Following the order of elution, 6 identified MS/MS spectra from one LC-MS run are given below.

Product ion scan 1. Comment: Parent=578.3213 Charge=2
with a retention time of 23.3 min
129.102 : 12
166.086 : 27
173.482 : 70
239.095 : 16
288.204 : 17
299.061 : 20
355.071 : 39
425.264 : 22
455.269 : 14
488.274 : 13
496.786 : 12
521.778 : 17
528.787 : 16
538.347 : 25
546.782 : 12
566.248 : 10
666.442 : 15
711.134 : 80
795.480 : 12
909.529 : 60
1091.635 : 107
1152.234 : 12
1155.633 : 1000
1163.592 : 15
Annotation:
288.204 → y2 +RL
425.264 → y3 +H
538.347 → y4 +L
666.442 → y5 +K
795.480 → y6 +E
909.529 → y7 +N
455.269 → y7++
528.787 → y8++ +M(+15.99)
496.786 → y8-CH4SO++
1155.633 → precursor
Leading candidate: VM(+15.99)NEKLHRL - fairly high
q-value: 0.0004; Order not shown by the fragments: R8-L9

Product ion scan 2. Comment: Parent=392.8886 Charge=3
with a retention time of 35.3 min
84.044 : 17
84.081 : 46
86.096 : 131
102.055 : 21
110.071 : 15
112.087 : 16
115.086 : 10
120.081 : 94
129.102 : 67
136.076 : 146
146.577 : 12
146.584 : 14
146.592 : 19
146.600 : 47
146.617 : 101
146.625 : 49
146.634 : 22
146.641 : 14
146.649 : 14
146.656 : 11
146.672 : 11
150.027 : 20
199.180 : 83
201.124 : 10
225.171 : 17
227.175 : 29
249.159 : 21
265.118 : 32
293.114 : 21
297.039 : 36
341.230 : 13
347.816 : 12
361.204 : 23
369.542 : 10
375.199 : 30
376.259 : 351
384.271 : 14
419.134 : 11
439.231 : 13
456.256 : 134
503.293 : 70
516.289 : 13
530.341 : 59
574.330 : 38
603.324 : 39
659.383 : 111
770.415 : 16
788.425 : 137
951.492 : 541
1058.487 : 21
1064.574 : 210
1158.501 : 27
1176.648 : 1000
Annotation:
375.199 → y3 +ERA
503.293 → y4 +K
574.330 → y5 +A
361.204 → y6++ +F
341.230 → b3 +RLA
456.256 → b4 +D
603.324 → b5 +F
439.231 → b4-NH3
1176.648 → precursor
84.044 → imm(E-H2O)
84.081 → imm(K-NH3)
86.096 → imm(L/I)
102.055 → imm(E)
112.087 → imm(R-NH3)
120.081 → imm(F)
Leading candidate: RLADFAKERA - fairly high
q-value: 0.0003; Order not shown by the fragments: R1-A3, E8-A10

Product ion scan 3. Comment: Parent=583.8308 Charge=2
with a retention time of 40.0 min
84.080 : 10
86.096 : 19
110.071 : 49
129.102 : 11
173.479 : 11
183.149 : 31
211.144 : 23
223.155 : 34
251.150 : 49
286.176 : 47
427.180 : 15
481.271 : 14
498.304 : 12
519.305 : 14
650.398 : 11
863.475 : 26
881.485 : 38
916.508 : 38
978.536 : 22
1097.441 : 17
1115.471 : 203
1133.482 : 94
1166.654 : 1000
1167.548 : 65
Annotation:
286.176 → y3 +PLG
916.508 → y10
251.150 → b2 +HL
650.398 → b6
881.485 → b9 +GSS
978.536 → b10 +P
519.305 → b5-H2O
863.475 → b9-H2O
223.155 → a2
1166.654 → precursor
84.080 → imm(K-NH3)
86.096 → imm(L/I)
110.071 → imm(H)
Leading candidate: HLSKAIGSSPLG - fairly high
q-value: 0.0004; Order not shown by the fragments: H1-L2, S3-I6, G7-S9, L11-G12

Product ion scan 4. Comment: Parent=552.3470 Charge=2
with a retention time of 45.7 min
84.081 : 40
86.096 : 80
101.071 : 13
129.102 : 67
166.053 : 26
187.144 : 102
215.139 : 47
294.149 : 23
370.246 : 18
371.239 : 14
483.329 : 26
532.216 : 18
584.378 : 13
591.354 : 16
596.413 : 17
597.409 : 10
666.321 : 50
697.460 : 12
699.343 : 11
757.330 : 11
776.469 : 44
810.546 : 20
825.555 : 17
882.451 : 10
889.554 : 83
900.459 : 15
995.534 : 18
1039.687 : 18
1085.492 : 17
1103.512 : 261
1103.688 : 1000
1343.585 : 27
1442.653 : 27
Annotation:
166.053 → y1 +M(+15.99)
294.149 → y2 +K
591.354 → y5 +AII
776.469 → y7 +GK
889.554 → y8 +I
215.139 → b2 +TL
584.378 → b6
697.460 → b7 +I
810.546 → b8 +I
825.555 → y8-CH4SO
187.144 → a2
1103.688 → precursor
370.246 → internal-IGKA
84.081 → imm(K-NH3)
86.096 → imm(L/I)
Leading candidate: TLIGKAIIKM(+15.99) - high
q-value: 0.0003; Order not shown by the fragments: T1-L2, G4-K5

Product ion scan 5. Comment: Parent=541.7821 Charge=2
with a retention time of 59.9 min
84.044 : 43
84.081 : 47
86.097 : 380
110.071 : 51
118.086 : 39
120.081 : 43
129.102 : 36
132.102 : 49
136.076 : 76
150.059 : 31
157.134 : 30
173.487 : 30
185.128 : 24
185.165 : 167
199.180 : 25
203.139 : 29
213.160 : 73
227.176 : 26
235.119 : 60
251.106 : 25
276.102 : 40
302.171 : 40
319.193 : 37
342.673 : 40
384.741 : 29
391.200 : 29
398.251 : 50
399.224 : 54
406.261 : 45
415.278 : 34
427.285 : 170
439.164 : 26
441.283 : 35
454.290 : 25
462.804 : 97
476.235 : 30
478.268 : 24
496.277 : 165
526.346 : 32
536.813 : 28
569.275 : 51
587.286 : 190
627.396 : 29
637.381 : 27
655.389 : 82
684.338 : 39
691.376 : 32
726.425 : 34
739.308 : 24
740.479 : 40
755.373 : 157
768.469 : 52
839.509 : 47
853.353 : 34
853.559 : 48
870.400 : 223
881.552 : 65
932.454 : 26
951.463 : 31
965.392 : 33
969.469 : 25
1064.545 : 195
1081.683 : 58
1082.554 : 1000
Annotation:
118.086 → y1 +V
302.171 → y3 +PS
399.224 → y4 +P
496.277 → y5 +P
276.102 → b2 +QM(+15.99)
587.286 → b5 +PTL
684.338 → b6 +P
478.268 → y5-H2O
569.275 → b5-H2O
1082.554 → precursor
84.044 → imm(Q-NH3)
86.097 → imm(L/I)
Leading candidate: QM(+15.99)PTLPPPSV - fairly high; LVDPHIEM(+15.99)I - very low
More than one sequence is compatible with the scan.
Order not shown by the fragments: Q1-M2, P3-L5, P8-S9
Likely co-fragmented peptide: RLQKELLAL, 2+, precursor 542.35. Ions: y1 132.102, y2 203.139, b3 398.251, b4 526.346, b5 655.389, b6 768.469, b7 881.552

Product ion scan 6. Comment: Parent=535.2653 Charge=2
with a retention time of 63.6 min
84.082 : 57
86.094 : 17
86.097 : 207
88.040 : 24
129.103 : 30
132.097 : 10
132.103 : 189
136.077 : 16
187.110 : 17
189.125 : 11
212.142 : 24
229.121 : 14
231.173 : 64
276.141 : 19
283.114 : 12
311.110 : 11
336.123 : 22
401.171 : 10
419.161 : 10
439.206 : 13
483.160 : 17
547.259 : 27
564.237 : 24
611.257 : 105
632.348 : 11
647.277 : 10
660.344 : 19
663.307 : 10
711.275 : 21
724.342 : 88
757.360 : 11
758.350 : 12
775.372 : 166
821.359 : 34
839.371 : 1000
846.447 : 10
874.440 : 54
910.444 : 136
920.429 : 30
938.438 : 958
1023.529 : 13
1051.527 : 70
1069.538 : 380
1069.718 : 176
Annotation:
132.103 → y1 +L
231.173 → y2 +V
276.141 → b2 +KM(+15.99)
439.206 → b3 +Y
611.257 → b5 +GD
724.342 → b6 +L
839.371 → b7 +D
938.438 → b8 +V
212.142 → b2-CH4SO
547.259 → b5-CH4SO
660.344 → b6-CH4SO
775.372 → b7-CH4SO
821.359 → b7-H2O
874.440 → b8-CH4SO
920.429 → b8-H2O
910.444 → a8
1069.538 → precursor
229.121 → internal-DL
283.114 → internal-M(+15.99)Y-CO
311.110 → internal-M(+15.99)Y
336.123 → internal-YGD
401.171 → internal-GDLD
483.160 → internal-M(+15.99)YGD
84.082 → imm(K-NH3)
86.097 → imm(L/I)
88.040 → imm(D)
136.077 → imm(Y)
Leading candidate: KM(+15.99)YGDLDVL - high
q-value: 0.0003; Order not shown by the fragments: K1-M2, G4-D5

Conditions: Source species: Homo sapiens. Recorded for this sample: run type: fraction series; strain: SK-N-MC expressing HLA-A*02:01; material: cells; health: Ewing sarcoma; treatment: untreated; extract: HLA class I peptides (bb7.2 immunoprecipitation); fraction: 5. The peptides went into the measurement without being digested by a protease. Instrument = Orbitrap Fusion.